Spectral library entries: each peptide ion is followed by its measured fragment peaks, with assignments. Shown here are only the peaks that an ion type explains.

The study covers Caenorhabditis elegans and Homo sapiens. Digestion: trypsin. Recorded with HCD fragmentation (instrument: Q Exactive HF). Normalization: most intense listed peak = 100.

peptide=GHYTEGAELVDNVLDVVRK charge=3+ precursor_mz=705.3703
147.113; 9% [y1]
167.093; 23% [a2]
185.165; 11% [internal-LV-CO]
187.108; 6% [internal-VD-CO]
195.088; 87% [b2]
213.160; 9% [internal-LV]
215.102; 10% [internal-VD]
215.139; 7% [internal-EL-CO]
230.077; 14% [internal-DN]
243.134; 6% [internal-EL]
258.108; 7% [internal-EGA]
288.119; 8% [internal-TEG]
303.214; 13% [y2]
328.186; 10% [internal-LVD]
329.146; 13% [internal-VDN]
340.140; 6% [b3-H2O]
358.151; 34% [b3]
402.283; 11% [y3]
423.174; 9% [b8²⁺]
459.197; 8% [b4]
479.716; 9% [b9²⁺]
501.351; 42% [y4]
570.233; 7% [b5-H2O]
588.237; 12% [b5]
616.379; 56% [y5]
645.265; 11% [b6]
698.289; 6% [b7-H2O]
712.440; 6% [y6-NH3]
716.301; 33% [b7]
729.463; 100% [y6]
817.346; 7% [a8]
827.332; 10% [b8-H2O]
828.538; 16% [y7]
845.343; 88% [b8]
925.543; 7% [y8-NH3]
930.438; 10% [a9]
940.408; 8% [b9-H2O]
942.578; 30% [y8]
958.428; 45% [b9]
1040.582; 16% [y9-NH3]
1057.607; 58% [y9]
1139.643; 6% [y10-NH3]
1156.675; 22% [y10]
1172.510; 10% [b11]
1286.558; 8% [b12]
Match probability: 99%

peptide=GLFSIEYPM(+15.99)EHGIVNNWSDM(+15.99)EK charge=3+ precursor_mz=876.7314
258.145; 29% [y2-H2O]
318.181; 39% [b3]
374.138; 29% [internal-PM(+15.99)E]
387.203; 72% [b4-H2O]
405.215; 34% [b4]
423.192; 42% [y3]
561.252; 27% [y5-CH4SO]
625.251; 33% [y5]
811.328; 20% [y6]
861.360; 17% [y14²⁺]
909.895; 100% [y15²⁺]
959.429; 59% [y16-CH4SO²⁺]
975.417; 31% [y8-CH4SO]
991.426; 44% [y16²⁺]
1039.416; 37% [y8]
1047.432; 18% [y17-NH3²⁺]
1074.487; 27% [y9-CH4SO]
1138.484; 35% [y9]
1244.585; 39% [y11-CH4SO]
1308.592; 41% [y11]
1381.658; 22% [y12-CH4SO]
1445.642; 25% [y12]
1754.788; 20% [y15-CH4SO]
Match probability: 99%

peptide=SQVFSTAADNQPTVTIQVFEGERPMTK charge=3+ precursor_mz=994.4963
216.098; 100% [b2]
219.149; 4% [internal-VF-CO]
228.134; 2% [internal-QV]
235.108; 3% [internal-FS]
243.109; 5% [internal-NQ]
247.144; 5% [internal-VF]
258.109; 2% [internal-AAD]
297.155; 3% [b3-H2O]
298.140; 3% [b3-NH3]
301.115; 3% [internal-ADN]
315.166; 40% [b3]
372.152; 3% [internal-AADN]
399.225; 4% [internal-PTVT]
429.172; 5% [internal-ADNQ]
462.237; 4% [b4]
476.251; 6% [y4]
632.358; 6% [y5]
768.398; 2% [y13²⁺]
818.427; 13% [y7]
908.462; 3% [y16-NH3²⁺]
916.982; 13% [y16²⁺]
917.486; 18% [y16²⁺ iso1]
947.465; 7% [y8]
972.004; 2% [y17-H2O²⁺]
972.503; 5% [y17-NH3²⁺]
1038.039; 3% [y18²⁺]
1038.539; 5% [y18²⁺ iso1]
1094.530; 17% [y9]
1131.079; 4% [y20²⁺]
1193.591; 10% [y10]
1260.613; 3% [y23²⁺]
1261.123; 5% [y23²⁺ iso1]
1304.651; 3% [y11-NH3]
1321.656; 15% [y11]
1434.732; 7% [y12]
1535.790; 20% [y13]
1536.786; 22% [y13 iso1]
1634.847; 3% [y14]
1635.859; 4% [y14 iso1]
1815.934; 3% [y16-NH3]
1832.970; 34% [y16]
Match probability: 99%